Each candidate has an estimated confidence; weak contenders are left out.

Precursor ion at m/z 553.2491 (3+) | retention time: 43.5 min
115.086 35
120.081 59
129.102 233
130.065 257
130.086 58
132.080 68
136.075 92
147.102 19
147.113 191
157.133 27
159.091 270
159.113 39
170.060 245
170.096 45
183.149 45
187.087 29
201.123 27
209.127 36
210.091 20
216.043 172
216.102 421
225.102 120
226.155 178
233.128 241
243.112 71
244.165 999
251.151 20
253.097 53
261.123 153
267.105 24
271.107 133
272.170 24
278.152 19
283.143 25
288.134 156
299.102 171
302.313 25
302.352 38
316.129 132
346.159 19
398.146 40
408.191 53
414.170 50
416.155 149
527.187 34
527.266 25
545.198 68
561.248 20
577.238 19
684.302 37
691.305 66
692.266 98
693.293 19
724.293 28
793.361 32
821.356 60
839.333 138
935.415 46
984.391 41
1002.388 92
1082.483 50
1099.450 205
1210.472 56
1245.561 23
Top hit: WEPYFFEHYDPK
Est. probability: 0.99
Not ruled out: none found
Chemical formula: C83H100N16O21 | Precursor error: +0.3 ppm | Explained intensity: 45% | Backbone bonds with an ion: 6 of 11 | Species: Giardia duodenalis | Measured neutral mass: 1656.725 Da | Stretches of unproven order: W1-E2, F6-D10
Peak annotations: 147.113 y1 | 244.165 y2 | 935.415 y7 | 1082.483 y8 | 1245.561 y9 | 316.129 b2 | 129.102 y1-H2O | 130.086 y1-NH3 | 226.155 y2-H2O | 288.134 a2 | 408.191 internal PYF | 416.155 internal HYD | 545.198 internal EHYD | 561.248 internal FFEH | 577.238 internal FEHY | 684.302 internal PYFFE | 821.356 internal PYFFEH | 120.081 F immonium | 136.075 Y immonium | 159.091 W immonium

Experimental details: The sample comes from Giardia duodenalis assemblage B. The protease used was trypsin. Spectra from Q Exactive HF, fragmentation method HCD.